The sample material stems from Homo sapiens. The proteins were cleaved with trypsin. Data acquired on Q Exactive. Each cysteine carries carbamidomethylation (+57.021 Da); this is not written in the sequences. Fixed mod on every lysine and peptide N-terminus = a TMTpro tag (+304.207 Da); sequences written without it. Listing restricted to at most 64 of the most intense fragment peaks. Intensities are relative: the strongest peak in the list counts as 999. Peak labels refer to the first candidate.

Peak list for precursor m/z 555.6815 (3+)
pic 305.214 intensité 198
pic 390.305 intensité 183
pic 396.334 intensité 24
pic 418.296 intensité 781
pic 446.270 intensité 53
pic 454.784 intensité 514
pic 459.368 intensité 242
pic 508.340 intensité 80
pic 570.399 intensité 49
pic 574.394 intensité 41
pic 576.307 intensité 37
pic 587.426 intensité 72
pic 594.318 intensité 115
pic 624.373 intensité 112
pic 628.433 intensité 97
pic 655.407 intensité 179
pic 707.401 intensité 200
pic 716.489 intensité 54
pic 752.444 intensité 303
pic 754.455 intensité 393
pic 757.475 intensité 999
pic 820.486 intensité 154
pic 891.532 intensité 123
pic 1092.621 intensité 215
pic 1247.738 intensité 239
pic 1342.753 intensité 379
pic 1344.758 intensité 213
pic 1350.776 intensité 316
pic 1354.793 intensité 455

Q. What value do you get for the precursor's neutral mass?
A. Neutral mass: 1664.023 Da; formula: (m/z − 1.00728) × 3.

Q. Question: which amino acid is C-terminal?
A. Lysine (K)

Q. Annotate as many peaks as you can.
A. {"508.340": "y2", "655.407": "y3", "454.784": "y5^2+", "1247.738": "y8", "624.373": "y8^2+", "418.296": "b1", "628.433": "b3", "757.475": "b4", "891.532": "y5-NH3", "446.270": "y5-NH3^2+", "390.305": "a1", "305.214": "intact tag"}

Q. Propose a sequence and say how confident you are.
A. LPIEPRFGK
Certainty: 0.98